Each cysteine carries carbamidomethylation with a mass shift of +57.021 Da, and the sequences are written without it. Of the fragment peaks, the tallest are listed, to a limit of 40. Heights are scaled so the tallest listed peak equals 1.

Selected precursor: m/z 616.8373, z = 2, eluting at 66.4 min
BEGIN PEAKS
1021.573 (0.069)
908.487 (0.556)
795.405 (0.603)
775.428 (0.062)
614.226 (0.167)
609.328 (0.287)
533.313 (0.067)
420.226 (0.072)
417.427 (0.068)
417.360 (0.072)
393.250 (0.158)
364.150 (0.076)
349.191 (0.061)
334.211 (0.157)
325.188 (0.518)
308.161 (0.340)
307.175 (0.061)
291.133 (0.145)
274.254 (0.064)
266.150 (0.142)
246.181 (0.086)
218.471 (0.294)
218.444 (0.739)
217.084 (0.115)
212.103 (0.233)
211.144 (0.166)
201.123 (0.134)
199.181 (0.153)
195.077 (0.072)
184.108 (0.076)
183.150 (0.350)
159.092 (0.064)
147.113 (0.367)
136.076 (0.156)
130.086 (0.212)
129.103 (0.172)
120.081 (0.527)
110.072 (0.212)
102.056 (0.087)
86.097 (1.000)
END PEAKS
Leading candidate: NPIIWSEFVK (99%)
Calculated mass: 1231.6601 Da | Bond coverage: 7 of 9 | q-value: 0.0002 | Protein: Putative fatty acyl-CoA reductase CG5065 (CG5065, A1ZAI5) | Residues: 426-435 | Neutral mass: 1231.660 Da | Residues whose order the peaks leave open: N1-P2, S6-E7
Peak labels:
BEGIN PEAKS
1021.573 (0.069) <y8>
908.487 (0.556) <y7>
795.405 (0.603) <y6>
775.428 (0.062) <none>
614.226 (0.167) <none>
609.328 (0.287) <y5>
533.313 (0.067) <none>
420.226 (0.072) <none>
417.427 (0.068) <none>
417.360 (0.072) <none>
393.250 (0.158) <y3>
364.150 (0.076) <int SEF>
349.191 (0.061) <none>
334.211 (0.157) <none>
325.188 (0.518) <b3>
308.161 (0.340) <b3-17>
307.175 (0.061) <b3-18>
291.133 (0.145) <none>
274.254 (0.064) <none>
266.150 (0.142) <none>
246.181 (0.086) <y2>
218.471 (0.294) <none>
218.444 (0.739) <none>
217.084 (0.115) <int SE>
212.103 (0.233) <b2>
211.144 (0.166) <int PI>
201.123 (0.134) <none>
199.181 (0.153) <none>
195.077 (0.072) <b2-17>
184.108 (0.076) <a2>
183.150 (0.350) <int PI-28>
159.092 (0.064) <imm W>
147.113 (0.367) <y1>
136.076 (0.156) <none>
130.086 (0.212) <y1-17>
129.103 (0.172) <y1-18>
120.081 (0.527) <imm F>
110.072 (0.212) <none>
102.056 (0.087) <imm E>
86.097 (1.000) <imm L/I>
END PEAKS
Looks chimeric with: MHDTEPFSEELLAAMK, 3+, precursor 616.96. Ions: y3 349.191, y4 420.226, y5 533.313, b5 614.226

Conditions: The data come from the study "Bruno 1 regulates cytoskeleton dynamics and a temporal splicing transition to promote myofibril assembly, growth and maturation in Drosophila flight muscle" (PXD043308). Sample: Drosophila melanogaster. Sample details: material: flight muscle. The sample was digested using trypsin. Setup: Q Exactive HF, HCD.